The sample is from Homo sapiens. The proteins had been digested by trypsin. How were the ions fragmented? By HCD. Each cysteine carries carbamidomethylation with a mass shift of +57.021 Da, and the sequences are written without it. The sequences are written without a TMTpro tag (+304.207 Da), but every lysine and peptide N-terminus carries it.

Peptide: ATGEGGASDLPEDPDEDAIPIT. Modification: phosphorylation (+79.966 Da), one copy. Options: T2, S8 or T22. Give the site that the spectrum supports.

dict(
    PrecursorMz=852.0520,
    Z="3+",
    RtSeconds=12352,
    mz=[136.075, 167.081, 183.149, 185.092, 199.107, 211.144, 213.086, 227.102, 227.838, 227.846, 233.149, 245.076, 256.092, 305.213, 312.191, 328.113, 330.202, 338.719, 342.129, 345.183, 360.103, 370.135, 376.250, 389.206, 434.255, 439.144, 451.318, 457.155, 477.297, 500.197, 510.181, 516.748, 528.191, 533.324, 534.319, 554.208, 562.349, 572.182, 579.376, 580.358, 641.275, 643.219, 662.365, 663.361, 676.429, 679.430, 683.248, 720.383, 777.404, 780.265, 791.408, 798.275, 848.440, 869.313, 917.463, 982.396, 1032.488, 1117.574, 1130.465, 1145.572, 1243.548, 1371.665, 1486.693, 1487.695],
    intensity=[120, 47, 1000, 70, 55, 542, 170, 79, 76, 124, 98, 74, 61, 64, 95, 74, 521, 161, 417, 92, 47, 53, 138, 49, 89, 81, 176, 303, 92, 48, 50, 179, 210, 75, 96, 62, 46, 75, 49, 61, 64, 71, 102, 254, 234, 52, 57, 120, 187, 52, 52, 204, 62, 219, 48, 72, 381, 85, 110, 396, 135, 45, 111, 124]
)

S8 is the modified position, so the peptide reads ATGEGGAS(ph)DLPEDPDEDAIPIT. The signal assigned to b4 at 663.361, b5 at 720.383 and b6 at 777.404 is compatible with S8 and not with T2. When tested against y3 at 330.202, b9 at 1130.465 and b10 at 1243.548, the placement at S8 holds and the placement at T22 does not.

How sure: 99%
Peak labels: y3 = 330.202; internal-PED = 342.129; b10-H3PO4 = 1145.572; b9-H3PO4 = 1032.488; internal-EDPD = 457.155; b4 = 663.361; internal-PDEDA = 528.191; b6 = 777.404; b1 = 376.250; b10 = 1243.548; b13-H3PO4 iso1 = 1487.695; b5 = 720.383; b13-H3PO4 = 1486.693; b9 = 1130.465; y2 = 233.149; b3 = 534.319; y3-H2O = 312.191; b2 = 477.297; internal-DPD = 328.113; whole tag = 305.213; internal-PDEDAI = 641.275; internal-PEDPD = 554.208; b7 = 848.440; internal-PEDPDE = 683.248; b8-H3PO4 = 917.463; internal-DED = 360.103; b12-H3PO4 = 1371.665